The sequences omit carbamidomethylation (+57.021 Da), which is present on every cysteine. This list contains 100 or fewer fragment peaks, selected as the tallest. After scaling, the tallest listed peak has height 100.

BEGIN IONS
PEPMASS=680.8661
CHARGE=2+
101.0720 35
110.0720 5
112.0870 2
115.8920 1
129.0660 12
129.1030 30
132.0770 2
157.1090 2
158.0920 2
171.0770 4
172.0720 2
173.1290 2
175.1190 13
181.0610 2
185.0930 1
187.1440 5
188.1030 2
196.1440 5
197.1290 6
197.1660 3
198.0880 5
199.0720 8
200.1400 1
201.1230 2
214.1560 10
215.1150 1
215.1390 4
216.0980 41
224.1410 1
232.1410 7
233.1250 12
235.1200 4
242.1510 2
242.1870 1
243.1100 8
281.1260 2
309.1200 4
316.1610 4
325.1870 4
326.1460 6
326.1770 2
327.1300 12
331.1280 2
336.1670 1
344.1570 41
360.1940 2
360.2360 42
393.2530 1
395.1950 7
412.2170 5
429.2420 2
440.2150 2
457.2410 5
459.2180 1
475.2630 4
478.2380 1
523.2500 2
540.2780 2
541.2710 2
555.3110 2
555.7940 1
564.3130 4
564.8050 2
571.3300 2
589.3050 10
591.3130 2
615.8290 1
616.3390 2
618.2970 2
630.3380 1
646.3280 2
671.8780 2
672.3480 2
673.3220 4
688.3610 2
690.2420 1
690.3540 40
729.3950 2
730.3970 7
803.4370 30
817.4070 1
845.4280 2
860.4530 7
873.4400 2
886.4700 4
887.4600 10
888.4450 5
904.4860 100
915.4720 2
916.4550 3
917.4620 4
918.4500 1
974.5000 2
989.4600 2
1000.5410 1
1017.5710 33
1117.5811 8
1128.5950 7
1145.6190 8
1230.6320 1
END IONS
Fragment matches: 101.0720 -> imm Q, 112.0870 -> imm R-NH3, 157.1090 -> y1-H2O, 158.0920 -> y1-NH3, 175.1190 -> y1, 187.1440 -> IT-CO internal, 188.1030 -> a2, 197.1290 -> IT-H2O internal, 198.0880 -> b2-H2O, 199.0720 -> b2-NH3, 214.1560 -> QI-CO internal, 215.1150 -> y2-NH3, 215.1390 -> IT internal, 216.0980 -> b2, 232.1410 -> y2, 242.1510 -> QI internal, 243.1100 -> NQ internal, 316.1610 -> a3, 326.1460 -> b3-H2O, 327.1300 -> b3-NH3, 331.1280 -> TND internal, 344.1570 -> b3, 360.2360 -> y3, 440.2150 -> b4-NH3, 457.2410 -> b4, 459.2180 -> TNDK internal, 475.2630 -> y4, 540.2780 -> b5-H2O, 564.3130 -> y10-H2O++, 564.8050 -> y10-NH3++, 589.3050 -> y5, 630.3380 -> y11++, 672.3480 -> p-NH3++, 673.3220 -> y6-NH3, 690.3540 -> y6, 803.4370 -> y7, 886.4700 -> b8, 887.4600 -> y8-NH3, 904.4860 -> y8, 1000.5410 -> y9-NH3, 1017.5710 -> y9, 1128.5950 -> y10-NH3, 1145.6190 -> y10
Proposed peptide: TNQITITNDKGR
Confidence in the match: 0.99
Not ruled out: none
Modified residues: none; Chemical formula: C55H97N19O21; Error: +5.1 ppm; Taxon: Neurospora crassa; Order not fixed by the main ion series: none

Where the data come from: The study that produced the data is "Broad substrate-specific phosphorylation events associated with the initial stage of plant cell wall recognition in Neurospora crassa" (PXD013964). The sample under study is from Neurospora crassa. Sample conditions: strain: FGSC 2489; genotype: wild type; medium: Vogel's salts, pre-grown on 2% sucrose; treatment: cellobiose; dose: 0.5%; time: 2 minute. Protein digestion was performed with trypsin. Spectra were acquired on Q Exactive.